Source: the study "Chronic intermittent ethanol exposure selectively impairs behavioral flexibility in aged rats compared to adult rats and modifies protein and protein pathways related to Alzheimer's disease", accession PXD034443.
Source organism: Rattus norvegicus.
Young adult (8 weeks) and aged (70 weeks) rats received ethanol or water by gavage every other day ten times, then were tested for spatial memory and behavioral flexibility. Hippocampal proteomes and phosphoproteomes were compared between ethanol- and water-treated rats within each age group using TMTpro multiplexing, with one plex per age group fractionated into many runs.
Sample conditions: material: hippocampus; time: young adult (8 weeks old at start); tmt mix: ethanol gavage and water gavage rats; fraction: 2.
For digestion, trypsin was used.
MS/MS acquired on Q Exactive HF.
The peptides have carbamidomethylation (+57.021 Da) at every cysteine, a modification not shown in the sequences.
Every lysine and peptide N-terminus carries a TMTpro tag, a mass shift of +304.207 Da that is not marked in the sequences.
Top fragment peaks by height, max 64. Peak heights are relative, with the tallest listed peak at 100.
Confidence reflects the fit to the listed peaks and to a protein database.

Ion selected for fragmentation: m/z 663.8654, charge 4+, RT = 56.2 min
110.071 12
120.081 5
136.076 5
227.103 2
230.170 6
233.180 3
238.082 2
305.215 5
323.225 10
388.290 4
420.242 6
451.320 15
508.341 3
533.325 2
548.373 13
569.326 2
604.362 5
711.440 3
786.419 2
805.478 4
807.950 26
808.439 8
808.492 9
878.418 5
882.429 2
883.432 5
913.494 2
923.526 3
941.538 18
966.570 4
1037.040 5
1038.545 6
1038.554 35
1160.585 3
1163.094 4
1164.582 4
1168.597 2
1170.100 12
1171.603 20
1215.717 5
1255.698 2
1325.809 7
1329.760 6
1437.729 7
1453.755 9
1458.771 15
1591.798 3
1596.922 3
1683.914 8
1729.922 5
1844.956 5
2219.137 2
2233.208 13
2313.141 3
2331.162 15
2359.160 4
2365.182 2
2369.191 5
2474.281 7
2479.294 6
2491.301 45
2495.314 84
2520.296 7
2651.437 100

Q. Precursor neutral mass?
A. 2651.432 Da, from (m/z − 1.00728) × 4.

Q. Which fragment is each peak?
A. y1 451.320, y3 711.440, y4 808.492, y8 1215.717, y9 1329.760, y12^2+ 807.950, y13 1729.922, y17 2233.208, b1 420.242, b2 533.325, b3 604.362, b5 923.526, b6 1038.554, b10 1437.729, b12 1591.798, b14 1844.956, imm. Y 136.076, whole tag 305.215

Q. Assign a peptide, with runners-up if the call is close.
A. DLAYRDGVENPGPRPPYK (98%)

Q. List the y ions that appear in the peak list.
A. y1, y3, y4, y8, y9, y12, y13 and y17.

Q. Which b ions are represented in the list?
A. b1, b2, b3, b5, b6, b10, b12 and b14.